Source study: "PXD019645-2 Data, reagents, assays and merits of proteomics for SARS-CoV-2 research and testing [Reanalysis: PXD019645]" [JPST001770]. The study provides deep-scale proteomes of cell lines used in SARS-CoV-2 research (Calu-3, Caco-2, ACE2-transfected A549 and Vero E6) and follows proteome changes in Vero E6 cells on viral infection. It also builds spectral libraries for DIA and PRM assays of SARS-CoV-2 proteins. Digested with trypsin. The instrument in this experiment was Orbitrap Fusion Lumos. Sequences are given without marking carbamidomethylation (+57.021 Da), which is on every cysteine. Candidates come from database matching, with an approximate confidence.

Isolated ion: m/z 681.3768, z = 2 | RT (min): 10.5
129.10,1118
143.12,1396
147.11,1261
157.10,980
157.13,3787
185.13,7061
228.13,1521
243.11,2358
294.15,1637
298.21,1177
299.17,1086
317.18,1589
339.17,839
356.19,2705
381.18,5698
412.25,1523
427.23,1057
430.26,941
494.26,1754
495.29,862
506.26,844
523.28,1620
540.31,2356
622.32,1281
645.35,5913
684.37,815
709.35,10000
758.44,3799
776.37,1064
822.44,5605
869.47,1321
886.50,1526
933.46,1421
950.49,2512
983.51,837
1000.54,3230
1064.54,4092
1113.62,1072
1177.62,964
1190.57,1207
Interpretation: LALNQISQISM(ox)K
Match probability: 99%
Molecular formula: C58H104N16O19S | Calculated monoisotopic mass: 1360.7384 Da | Cleavages seen: 10 of 11 | Observed mass: 1360.739 Da
Fragment assignments: 129.10 is y1-H2O | 147.11 is y1 | 157.13 is a2 | 185.13 is b2 | 228.13 is int LN | 243.11 is int NQ | 294.15 is y2 | 298.21 is b3 | 299.17 is int ALN | 317.18 is y3-CH4SO | 356.19 is int LNQ | 381.18 is y3 | 412.25 is b4 | 427.23 is int ALNQ | 430.26 is y4-CH4SO | 494.26 is y4 | 523.28 is b5-NH3 | 540.31 is b5 | 622.32 is y5 | 645.35 is y6-CH4SO | 709.35 is y6 | 758.44 is y7-CH4SO | 822.44 is y7 | 886.50 is y8-CH4SO | 933.46 is y8-NH3 | 950.49 is y8 | 1000.54 is y9-CH4SO | 1064.54 is y9 | 1113.62 is y10-CH4SO | 1177.62 is y10